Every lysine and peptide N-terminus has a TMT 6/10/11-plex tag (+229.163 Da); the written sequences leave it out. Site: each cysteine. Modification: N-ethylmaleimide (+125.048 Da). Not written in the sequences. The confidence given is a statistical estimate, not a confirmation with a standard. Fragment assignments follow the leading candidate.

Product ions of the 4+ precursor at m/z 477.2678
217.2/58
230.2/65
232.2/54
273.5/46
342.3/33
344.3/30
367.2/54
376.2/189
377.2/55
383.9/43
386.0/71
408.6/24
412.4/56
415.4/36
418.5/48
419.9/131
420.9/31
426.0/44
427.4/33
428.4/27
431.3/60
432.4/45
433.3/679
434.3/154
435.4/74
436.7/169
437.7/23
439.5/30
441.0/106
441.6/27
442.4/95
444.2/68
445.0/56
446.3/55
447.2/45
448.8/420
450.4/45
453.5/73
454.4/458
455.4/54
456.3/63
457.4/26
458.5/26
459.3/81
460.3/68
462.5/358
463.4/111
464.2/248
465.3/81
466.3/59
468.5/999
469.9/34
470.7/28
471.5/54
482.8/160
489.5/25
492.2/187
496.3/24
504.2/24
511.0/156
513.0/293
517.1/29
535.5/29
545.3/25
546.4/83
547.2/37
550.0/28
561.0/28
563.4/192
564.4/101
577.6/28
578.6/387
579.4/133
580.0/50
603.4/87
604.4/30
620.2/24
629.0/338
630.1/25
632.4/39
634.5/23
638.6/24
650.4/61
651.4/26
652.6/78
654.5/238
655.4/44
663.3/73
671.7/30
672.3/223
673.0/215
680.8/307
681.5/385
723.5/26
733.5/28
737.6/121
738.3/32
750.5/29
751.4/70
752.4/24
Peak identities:
ion	m/z
y1	376.2
y9+++	419.9
y2	433.3
y2 isotope	434.3
y10+++	448.8
b10+++	454.4
b2	464.2
b2 isotope	465.3
b11+++	492.2
y7++	513.0
y3	546.4
y3 isotope	547.2
b3	563.4
y8++ or b8++	578.6
y4	603.4
y4 isotope	604.4
y9++	629.0
b4	650.4
b4 isotope	651.4
b10++	680.8
b11++	737.6
y5	750.5
b5	751.4
b5 isotope	752.4
Sequence: FSVSTMHHFGLGK, probability 99%
Modifications: only the fixed ones; Molecular formula: C82[13C]8H138N20[15N]2O21S; Monoisotopic mass: 1905.0337 Da; Matched intensity: 43%; Backbone bonds with an ion: 10 of 12; Taxon: Mus musculus

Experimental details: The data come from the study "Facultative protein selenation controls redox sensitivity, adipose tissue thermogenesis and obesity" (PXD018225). Source species: Mus musculus. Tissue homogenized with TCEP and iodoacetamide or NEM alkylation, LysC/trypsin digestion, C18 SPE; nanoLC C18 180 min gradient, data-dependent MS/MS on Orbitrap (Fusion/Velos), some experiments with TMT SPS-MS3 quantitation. Protease: trypsin. Spectra were recorded on LTQ Orbitrap Velos using CID fragmentation. Expect fragment mass errors of up to 0.5 m/z.